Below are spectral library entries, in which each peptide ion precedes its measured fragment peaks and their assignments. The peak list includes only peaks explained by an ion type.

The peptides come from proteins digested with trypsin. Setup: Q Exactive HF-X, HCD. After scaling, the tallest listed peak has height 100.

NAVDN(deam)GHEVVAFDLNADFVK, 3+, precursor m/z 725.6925
120.082 46 Imm-F
129.104 20 y1-H2O+
130.088 13 y1-NH3+
147.115 32 y1+
158.094 100 a2+
186.090 90 b2+
201.126 40 internal EV-CO
229.121 40 internal EV
285.159 42 b3+
393.254 15 y3+
579.322 13 y5+
693.366 26 y6+
806.453 23 y7+
888.447 10 y16++
921.482 27 y8+
937.421 13 b9+
945.961 16 y17++
995.495 19 y18++
1068.547 25 y9+
1139.587 32 y10+
1238.654 22 y11+
Estimated probability: 0.95

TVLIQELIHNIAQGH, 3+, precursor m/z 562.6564
101.073 10 Imm-Q
110.073 12 Imm-H
156.079 21 y1+
173.131 100 a2+
199.183 17 internal LI-CO
201.126 42 b2+
213.101 17 y2+
227.179 7 internal LI
242.153 5 internal IQ
258.112 4 internal QE
314.211 12 b3+
324.134 4 y3-NH3+
341.160 5 y3+
355.239 4 internal LIQ
371.197 8 internal IQE
388.698 5 y7++
412.198 8 y4+
484.283 8 internal LIQE
525.288 3 y5+
566.304 4 y10++
621.330 12 y11-H2O++
621.825 18 y11-NH3++
630.337 11 y11++
639.328 9 y6+
686.878 15 y12++
743.422 17 y13++
776.391 16 y7+
889.475 8 y8+
1002.561 4 y9+
1131.599 4 y10+
Estimated probability: 0.99

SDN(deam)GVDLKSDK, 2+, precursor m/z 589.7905
129.104 100 y1-H2O+
147.115 44 y1+
175.073 27 a2+
203.069 55 b2+
318.097 27 b3+
349.176 37 y3+
375.118 29 b4+
488.756 54 y9++
705.389 72 y6+
861.473 33 y8+
976.503 44 y9+
Estimated probability: 0.99

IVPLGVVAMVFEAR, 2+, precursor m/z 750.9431
175.121 6 y1+
183.152 74 internal PL-CO
185.167 40 a2+
211.147 52 internal PL
213.163 23 b2+
246.159 18 y2+
268.169 47 internal PLG
270.184 4 internal LGV
310.219 8 b3+
367.238 67 internal VPLG
375.202 5 y3+
466.308 26 internal PLGVV
480.323 9 b5+
522.273 17 y4+
537.346 12 internal PLGVVA
579.391 5 b6+
621.342 20 y5+
644.866 72 y12++
823.422 78 y7+
922.492 98 y8+
1021.563 19 y9+
1078.584 100 y10+
1191.670 21 y11+
1288.723 47 y12+
Estimated probability: 0.99

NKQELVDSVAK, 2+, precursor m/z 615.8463
101.073 13 Imm-Q
129.104 100 y1-H2O+
130.088 19 y1-NH3+
143.120 29 internal VA-CO
147.115 49 y1+
171.114 10 internal VA
218.153 32 y2+
225.138 13 b2-H2O+
226.121 52 b2-NH3+
243.148 41 b2+
317.222 15 y3+
371.206 27 b3+
404.256 28 y4+
519.284 20 y5+
558.823 56 y10++
607.334 48 parent-NH3++
618.353 33 y6+
731.433 32 y7+
860.482 49 y8+
970.530 10 y9-H2O+
971.525 29 y9-NH3+
988.544 68 y9+
Estimated probability: 0.99